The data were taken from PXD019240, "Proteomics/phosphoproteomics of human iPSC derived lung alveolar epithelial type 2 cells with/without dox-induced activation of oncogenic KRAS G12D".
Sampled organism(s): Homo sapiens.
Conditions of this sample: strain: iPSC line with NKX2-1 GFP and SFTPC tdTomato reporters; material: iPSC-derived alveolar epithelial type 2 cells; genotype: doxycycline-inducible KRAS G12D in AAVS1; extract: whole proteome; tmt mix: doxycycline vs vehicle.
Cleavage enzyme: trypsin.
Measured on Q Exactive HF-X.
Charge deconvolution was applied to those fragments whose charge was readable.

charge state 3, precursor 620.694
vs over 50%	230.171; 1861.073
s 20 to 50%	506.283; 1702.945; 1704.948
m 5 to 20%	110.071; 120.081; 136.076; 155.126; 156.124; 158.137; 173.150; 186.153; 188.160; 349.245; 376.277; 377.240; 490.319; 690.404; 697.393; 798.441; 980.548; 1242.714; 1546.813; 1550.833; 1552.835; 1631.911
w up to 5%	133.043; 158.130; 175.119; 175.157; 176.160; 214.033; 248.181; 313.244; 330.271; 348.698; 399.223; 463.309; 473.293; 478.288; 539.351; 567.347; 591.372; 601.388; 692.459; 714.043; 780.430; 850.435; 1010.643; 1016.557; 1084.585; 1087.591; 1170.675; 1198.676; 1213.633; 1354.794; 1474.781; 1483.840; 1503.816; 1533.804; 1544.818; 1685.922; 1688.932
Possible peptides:
- [TMT6plex]-FEIAC[Carbamidomethyl]YK[TMT6plex]NK[TMT6plex] (confidence 0.99)
Calculated mass: 1859.0584 Da
Matched intensity: 40%
Bonds covered: 6 of 8
Measured neutral mass: 1859.060 Da
Residues the ladder does not order: I3-A4, Y6-K7
Matched peaks: cleaved tag 230.171, b2 506.283, y1 376.277, y2 490.319, b1 377.240, b4 690.404, imm(Y) 136.076, a1 349.245, imm(F) 120.081, y5 1170.675, y7 1354.794, a2 478.288, b5 850.435, y8 1483.840, y4 1010.643, a3 591.372, y2-NH3 473.293, imm(C(cam)) 133.043